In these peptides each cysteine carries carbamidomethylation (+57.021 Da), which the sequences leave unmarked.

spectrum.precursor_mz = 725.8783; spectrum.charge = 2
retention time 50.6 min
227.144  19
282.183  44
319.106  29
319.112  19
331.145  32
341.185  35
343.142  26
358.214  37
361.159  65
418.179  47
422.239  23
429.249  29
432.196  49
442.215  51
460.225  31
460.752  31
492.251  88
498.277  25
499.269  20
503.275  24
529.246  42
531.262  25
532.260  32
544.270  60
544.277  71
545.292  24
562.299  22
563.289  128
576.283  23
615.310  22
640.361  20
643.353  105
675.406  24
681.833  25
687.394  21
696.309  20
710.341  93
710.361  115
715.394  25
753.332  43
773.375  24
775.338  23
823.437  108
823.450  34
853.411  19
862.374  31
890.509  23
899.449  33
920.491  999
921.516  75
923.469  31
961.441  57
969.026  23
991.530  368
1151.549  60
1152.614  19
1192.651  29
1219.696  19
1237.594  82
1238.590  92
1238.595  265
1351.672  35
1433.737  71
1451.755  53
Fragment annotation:
m/z 282.183: b3-H2O
m/z 319.106: int(SCA)
m/z 358.214: int(PLF)
m/z 429.249: int(APLF)
m/z 442.215: b4-H2O
m/z 460.225: b4
m/z 460.752: y8^2+
m/z 492.251: y4
m/z 531.262: b5
m/z 544.277: int(PLFAD)
m/z 563.289: y5
m/z 576.283: y10^2+
m/z 710.361: y6
m/z 823.437: y7
m/z 920.491: y8
m/z 991.530: y9
m/z 1151.549: y10
m/z 1238.590: y11
m/z 1351.672: y12
Possible sequences:
1. VLSCAPLFADVMK	0.99
Monoisotopic mass: 1449.7360 Da
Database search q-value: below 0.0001
Protein match: ribose-phosphate diphosphokinase (D1631_02560, A0A3M7TBM9)
Position in protein: 286-298
Protein's organism: Chryseobacterium nematophagum
Residues the ladder does not order: D10-K13

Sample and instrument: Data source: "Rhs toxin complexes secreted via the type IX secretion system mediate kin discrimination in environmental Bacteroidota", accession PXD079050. Sampled organism(s): Chryseobacterium nematophagum. Experimental condition: material: culture supernatant (secreted proteins); genotype: wild type; time: overnight culture; extract: TCA precipitation. Enzyme: trypsin. For these measurements the instrument was timsTOF HT.